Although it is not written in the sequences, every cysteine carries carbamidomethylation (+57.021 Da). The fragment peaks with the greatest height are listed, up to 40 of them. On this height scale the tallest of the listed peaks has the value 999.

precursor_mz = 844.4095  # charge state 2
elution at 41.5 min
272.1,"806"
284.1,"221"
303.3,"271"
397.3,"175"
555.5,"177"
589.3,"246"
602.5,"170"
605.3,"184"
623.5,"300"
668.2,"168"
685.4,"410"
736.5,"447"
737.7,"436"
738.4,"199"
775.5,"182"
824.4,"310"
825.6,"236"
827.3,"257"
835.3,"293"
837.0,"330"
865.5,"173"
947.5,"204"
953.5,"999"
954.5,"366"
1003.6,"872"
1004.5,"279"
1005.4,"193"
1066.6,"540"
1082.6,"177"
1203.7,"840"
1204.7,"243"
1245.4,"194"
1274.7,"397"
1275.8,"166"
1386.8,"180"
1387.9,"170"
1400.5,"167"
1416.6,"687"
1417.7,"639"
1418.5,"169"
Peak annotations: y2+ 272.1, y5+ 589.3, y6+ 775.5, y9+ 1003.6, b6+ 685.4, b13+ 1416.6, b6-NH3+ 668.2, parent-H2O++ 835.3, y9+ M+1 1004.5, b13+ M+1 1417.7
Candidate sequences:
* LSNEQLGGNWTTDPR, probability 90%
Modifications: none; Formula: C71H110N22O26; Precursor error: +4.9 ppm; Explained intensity: 34%; Bonds covered: 4 of 14; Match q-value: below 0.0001; Observed mass: 1686.804 Da

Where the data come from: The biological source of the sample is Cutibacterium granulosum DSM 20700. Proteins were cut into peptides with trypsin. Tandem mass spectra were obtained on Orbitrap Fusion Lumos by means of CID fragmentation. Fragment masses are of low resolution, good to about 0.5 m/z.